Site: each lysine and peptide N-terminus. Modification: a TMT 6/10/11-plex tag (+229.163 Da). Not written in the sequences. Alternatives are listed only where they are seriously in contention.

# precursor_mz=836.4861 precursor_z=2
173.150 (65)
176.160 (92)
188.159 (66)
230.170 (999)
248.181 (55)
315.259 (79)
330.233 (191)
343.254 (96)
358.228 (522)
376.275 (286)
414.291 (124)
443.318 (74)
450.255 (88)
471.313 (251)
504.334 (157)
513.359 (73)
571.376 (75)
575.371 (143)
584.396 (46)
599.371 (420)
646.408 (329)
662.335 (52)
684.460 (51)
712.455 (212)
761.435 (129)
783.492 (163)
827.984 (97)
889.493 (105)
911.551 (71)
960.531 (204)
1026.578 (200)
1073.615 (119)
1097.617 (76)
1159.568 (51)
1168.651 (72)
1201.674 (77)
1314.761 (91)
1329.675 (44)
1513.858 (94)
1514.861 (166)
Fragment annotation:
tag ion	230.170
a1+	330.233
b1+	358.228
y1+	376.275
a2+	443.318
b2+	471.313
y2+	504.334
a3+	571.376
y3+	575.371
b3+	599.371
y4+	646.408
a4+	684.460
b4+	712.455
y5+	761.435
b5+	783.492
prec-NH3++	827.984
y6+	889.493
b6+	911.551
y7+	960.531
b7+	1026.578
y8+	1073.615
b8+	1097.617
b9+	1168.651
y9+	1201.674
y10+	1314.761
Proposed peptide: QLQLAQDAAQK, 0.99
Modified residues: only the fixed ones
Formula: C67[13C]8H128N18[15N]2O22
Monoisotopic mass: 1670.9721 Da
Backbone bonds with an ion: 10 of 10
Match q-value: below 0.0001
Source protein: Plectin (PLEC, A0A9L0RSR0)
Position in protein: 2265-2275
Species: Equus caballus

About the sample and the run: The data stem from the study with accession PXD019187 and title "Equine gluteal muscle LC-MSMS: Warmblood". The sample was prepared from Equus caballus. The sample: strain: Warmblood; material: gluteus medius muscle; mixed groups: myofibrillar myopathy and control horses in one TMT10 set; extract: RIPA buffer protein extract, tryptic peptides. Proteins were digested with trypsin. Recorded on Q Exactive HF.